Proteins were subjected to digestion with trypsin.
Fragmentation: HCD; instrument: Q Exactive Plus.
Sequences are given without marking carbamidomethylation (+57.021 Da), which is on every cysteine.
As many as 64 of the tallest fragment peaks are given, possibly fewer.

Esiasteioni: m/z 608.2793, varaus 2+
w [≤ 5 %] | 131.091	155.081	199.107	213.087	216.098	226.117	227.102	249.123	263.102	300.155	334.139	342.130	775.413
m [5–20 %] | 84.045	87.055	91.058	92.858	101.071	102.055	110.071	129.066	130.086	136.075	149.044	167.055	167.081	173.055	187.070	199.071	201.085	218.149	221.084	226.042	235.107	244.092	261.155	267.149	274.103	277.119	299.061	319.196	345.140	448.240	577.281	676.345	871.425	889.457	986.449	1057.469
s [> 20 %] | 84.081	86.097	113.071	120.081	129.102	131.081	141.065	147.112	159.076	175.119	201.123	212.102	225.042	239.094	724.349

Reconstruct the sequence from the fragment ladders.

Precursor: m/z 608.2793; charge: 2+; neutral mass: 1214.544 Da.

Start at 19.018 (water plus a proton) and follow the y series from the C-terminus:
y1 147.112: +128.094 = K
y2 218.149: +71.037 = A
y3 319.196: +101.047 = T
y4 448.240: +129.044 = E
y5 577.281: +129.041 = E
y6 724.349: +147.068 = F
y7 871.425: +147.076 = F
y8 986.449: +115.024 = D
y9 1057.469: +71.020 = A
MH+ exceeds the last y ion by 158.08, corresponding to possibly A + S, or G + T

b series (read from the N-terminus; start 1.007, a proton):
b2 159.076: +158.069 = possibly A + S, or G + T
b? 345.140: +186.064 = possibly W, or A + D, or E + G

What the steps support is (158.069 Da)ADFFEETAK; they leave the rest open.

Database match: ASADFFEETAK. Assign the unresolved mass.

AS accounts for the 158.069 gap (calc. 158.069).
Its calculated mass is 1214.546 Da, and the precursor gives 1214.544.

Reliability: 0.99
Marked peaks: 147.11 [y1] | 218.15 [y2] | 319.20 [y3] | 448.24 [y4] | 577.28 [y5] | 724.35 [y6] | 871.43 [y7] | 986.45 [y8] | 1057.47 [y9] | 159.08 [b2] | 345.14 [b4] | 129.10 [y1-H2O] | 130.09 [y1-NH3] | 201.12 [y2-NH3] | 141.07 [b2-H2O] | 212.10 [b3-H2O] | 131.08 [a2] | 187.07 [internal AD] | 235.11 [internal DF-CO] | 249.12 [internal FE-CO] | 263.10 [internal DF] | 274.10 [internal SAD] | 277.12 [internal FE] | 334.14 [internal ADF] | 84.05 [Imm-E-H2O] | 84.08 [Imm-K-NH3] | 102.06 [Imm-E] | 120.08 [Imm-F] | 131.09 [y1-NH3 iso1]